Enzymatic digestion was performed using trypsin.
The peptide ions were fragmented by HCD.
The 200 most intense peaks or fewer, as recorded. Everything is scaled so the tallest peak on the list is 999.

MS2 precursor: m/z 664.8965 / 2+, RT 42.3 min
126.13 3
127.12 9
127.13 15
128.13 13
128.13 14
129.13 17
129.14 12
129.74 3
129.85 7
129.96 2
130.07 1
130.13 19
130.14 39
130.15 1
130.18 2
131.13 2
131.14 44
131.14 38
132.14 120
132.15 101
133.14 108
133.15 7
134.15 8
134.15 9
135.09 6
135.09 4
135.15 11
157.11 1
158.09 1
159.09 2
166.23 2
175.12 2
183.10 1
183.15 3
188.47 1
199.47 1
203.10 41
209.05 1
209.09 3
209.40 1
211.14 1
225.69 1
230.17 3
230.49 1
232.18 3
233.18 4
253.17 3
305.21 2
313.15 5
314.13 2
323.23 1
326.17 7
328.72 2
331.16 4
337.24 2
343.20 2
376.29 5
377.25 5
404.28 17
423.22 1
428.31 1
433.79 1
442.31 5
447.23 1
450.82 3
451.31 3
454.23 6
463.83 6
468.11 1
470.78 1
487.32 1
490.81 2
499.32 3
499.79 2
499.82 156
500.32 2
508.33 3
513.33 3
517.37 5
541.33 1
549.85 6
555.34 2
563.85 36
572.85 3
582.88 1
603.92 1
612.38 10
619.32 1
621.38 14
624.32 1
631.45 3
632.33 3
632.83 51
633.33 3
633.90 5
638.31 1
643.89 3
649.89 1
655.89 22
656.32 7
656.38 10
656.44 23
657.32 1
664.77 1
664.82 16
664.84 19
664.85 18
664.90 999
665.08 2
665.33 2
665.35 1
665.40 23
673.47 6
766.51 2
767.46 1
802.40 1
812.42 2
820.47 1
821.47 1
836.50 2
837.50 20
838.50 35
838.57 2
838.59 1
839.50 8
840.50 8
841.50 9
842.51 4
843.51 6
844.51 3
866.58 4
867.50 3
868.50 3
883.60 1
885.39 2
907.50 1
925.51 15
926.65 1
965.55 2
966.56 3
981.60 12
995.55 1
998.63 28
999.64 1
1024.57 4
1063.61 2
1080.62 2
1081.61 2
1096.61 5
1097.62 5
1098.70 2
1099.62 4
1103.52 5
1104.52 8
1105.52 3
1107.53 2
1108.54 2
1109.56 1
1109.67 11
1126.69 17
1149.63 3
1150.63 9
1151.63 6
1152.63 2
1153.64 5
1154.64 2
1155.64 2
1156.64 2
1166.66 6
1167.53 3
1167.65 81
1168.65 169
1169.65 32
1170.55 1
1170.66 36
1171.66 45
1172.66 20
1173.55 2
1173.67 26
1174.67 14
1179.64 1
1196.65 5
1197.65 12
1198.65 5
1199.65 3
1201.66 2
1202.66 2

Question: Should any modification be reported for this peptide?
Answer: Yes, the peptide has a TMTpro tag on the N-terminus.

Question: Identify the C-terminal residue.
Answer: It is serine (S).

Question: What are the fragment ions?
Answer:
* 203.10 = y2+
* 331.16 = y3+
* 656.32 = y6+
* 812.42 = y7+
* 925.51 = y8+
* 404.28 = b1+
* 517.37 = b2+
* 673.47 = b3+
* 883.60 = b5+
* 442.31 = b5++
* 998.63 = b6+
* 499.82 = b6++
* 1126.69 = b7+
* 563.85 = b7++
* 612.38 = b8++
* 313.15 = y3-H2O+
* 314.13 = y3-NH3+
* 638.31 = y6-H2O+
* 907.50 = y8-H2O+
* 656.44 = b3-NH3+
* 377.25 = b4-NH3++
* 866.58 = b5-NH3+
* 433.79 = b5-NH3++
* 981.60 = b6-NH3+
* 490.81 = b6-H2O++
* 1109.67 = b7-NH3+
* 555.34 = b7-NH3++
* 376.29 = a1+
* 1098.70 = a7+
* 655.89 = parent-H2O++
* 656.38 = parent-NH3++
* 664.90 = parent++
* 326.17 = PLD internal
* 454.23 = PLDQ internal
* 305.21 = cleaved tag
* 126.13 = reporter
* 127.12 = reporter
* 127.13 = reporter
* 128.13 = reporter
* 128.13 = reporter
* 129.13 = reporter
* 129.14 = reporter
* 130.13 = reporter
* 130.14 = reporter
* 130.15 = reporter
* 131.13 = reporter
* 131.14 = reporter
* 131.14 = reporter
* 132.14 = reporter
* 132.15 = reporter
* 133.14 = reporter
* 133.15 = reporter
* 134.15 = reporter
* 134.15 = reporter
* 135.15 = reporter
* 500.32 = b6++ isotope
* 657.32 = y6+ isotope
* 999.64 = b6+ isotope

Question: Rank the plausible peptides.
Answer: (tmtpro)-VIRPLDQPS
Probability: 0.99

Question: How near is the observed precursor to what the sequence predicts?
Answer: Compared with the calculated m/z (664.8965), the error amounts to 0.0 ppm.

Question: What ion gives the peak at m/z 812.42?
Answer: Identity of m/z 812.42: y7+ - the last 7 residues (RPLDQPS), charge 1+.

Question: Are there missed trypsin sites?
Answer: There are none.